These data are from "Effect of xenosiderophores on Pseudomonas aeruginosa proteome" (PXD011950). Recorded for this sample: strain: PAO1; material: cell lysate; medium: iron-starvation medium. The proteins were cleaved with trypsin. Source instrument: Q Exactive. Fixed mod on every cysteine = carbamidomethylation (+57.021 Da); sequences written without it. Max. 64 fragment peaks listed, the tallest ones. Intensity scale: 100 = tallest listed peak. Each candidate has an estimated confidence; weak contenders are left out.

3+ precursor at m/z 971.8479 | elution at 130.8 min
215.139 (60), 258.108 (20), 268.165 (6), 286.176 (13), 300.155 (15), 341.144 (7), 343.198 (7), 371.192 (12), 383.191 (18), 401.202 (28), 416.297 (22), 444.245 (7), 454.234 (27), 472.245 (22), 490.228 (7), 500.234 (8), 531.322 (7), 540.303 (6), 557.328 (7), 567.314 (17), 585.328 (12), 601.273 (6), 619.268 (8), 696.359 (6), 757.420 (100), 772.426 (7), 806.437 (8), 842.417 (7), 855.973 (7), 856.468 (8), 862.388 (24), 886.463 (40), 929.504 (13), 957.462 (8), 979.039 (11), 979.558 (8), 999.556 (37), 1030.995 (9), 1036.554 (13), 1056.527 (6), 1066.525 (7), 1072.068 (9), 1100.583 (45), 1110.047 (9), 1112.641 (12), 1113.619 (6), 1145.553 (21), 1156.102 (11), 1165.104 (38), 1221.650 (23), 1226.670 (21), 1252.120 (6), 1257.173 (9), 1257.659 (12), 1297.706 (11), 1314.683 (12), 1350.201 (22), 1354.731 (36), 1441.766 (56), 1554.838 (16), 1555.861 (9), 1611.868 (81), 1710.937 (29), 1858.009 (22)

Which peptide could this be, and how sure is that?
TLADALEGADVFVGLSGANLLEPEDLKR, 0.99

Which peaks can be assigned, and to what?
b2 at 215.139, ADA internal at 258.108, b3-H2O at 268.165, b3 at 286.176, LAD internal at 300.155, LADA internal at 371.192, b4-H2O at 383.191, b4 at 401.202, y3 at 416.297, a5 at 444.245, b5-H2O at 454.234, b5 at 472.245, y4 at 531.322, a6 at 557.328, b6-H2O at 567.314, b6 at 585.328, b7-H2O at 696.359, y6 at 757.420, y15++ at 806.437, b9 at 842.417, y16++ at 855.973, y16++ isotope at 856.468, y7 at 886.463, y17++ at 929.504, b10 at 957.462, y18++ at 979.039, y8 at 999.556, y19++ at 1036.554, b11 at 1056.527, y20++ at 1072.068, y21++ at 1100.583, y9 at 1112.641, y22-H2O++ at 1156.102, y22++ at 1165.104, y23++ at 1221.650, y10 at 1226.670, y24++ at 1257.173, y11 at 1297.706, y25++ at 1314.683, y26++ at 1350.201, y12 at 1354.731, y13 at 1441.766, y14 at 1554.838, y15 at 1611.868, y16 at 1710.937, y17 at 1858.009

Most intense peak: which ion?
Identity of m/z 757.420: y6 - the last 6 residues (PEDLKR), charge 1+.

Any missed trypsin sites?
The enzyme failed to cut after K27, giving a count of 1.

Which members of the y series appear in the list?
y3, y4, y6, y7, y8, y9, y10, y11, y12, y13, y14, y15, y16, y17, y18, y19, y20, y21, y22, y23, y24, y25 and y26.